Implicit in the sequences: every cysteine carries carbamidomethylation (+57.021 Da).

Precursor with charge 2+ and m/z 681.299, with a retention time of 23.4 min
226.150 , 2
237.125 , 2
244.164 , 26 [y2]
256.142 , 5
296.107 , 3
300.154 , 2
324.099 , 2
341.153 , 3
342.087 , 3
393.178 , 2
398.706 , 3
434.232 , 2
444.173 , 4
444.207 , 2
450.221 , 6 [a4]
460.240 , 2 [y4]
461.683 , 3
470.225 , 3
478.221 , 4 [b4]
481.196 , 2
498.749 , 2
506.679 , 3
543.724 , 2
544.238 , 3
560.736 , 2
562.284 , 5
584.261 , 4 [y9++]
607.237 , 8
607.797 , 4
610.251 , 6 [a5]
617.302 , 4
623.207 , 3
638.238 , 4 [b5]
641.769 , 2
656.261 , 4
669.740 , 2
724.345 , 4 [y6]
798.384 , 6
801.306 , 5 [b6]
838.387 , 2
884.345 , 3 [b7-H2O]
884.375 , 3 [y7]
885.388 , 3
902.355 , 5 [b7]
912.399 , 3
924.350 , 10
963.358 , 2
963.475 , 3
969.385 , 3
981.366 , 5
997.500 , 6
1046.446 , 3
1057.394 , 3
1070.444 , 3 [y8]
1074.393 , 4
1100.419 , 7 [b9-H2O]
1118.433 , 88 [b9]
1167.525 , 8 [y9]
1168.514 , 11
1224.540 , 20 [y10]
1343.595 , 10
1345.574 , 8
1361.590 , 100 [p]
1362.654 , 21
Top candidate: HGPWCYTTDPK, probability 99%
Elemental formula: C61H84N16O18S | Calculated monoisotopic mass: 1360.5870 Da | Bonds covered: 8 of 10 | Precursor neutral mass: 1360.583 Da | Order not shown by the fragments: T8-D9, P10-K11

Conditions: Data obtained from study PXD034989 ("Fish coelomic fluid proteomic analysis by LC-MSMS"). Digestion protease: trypsin. Note that the instrument was timsTOF Pro.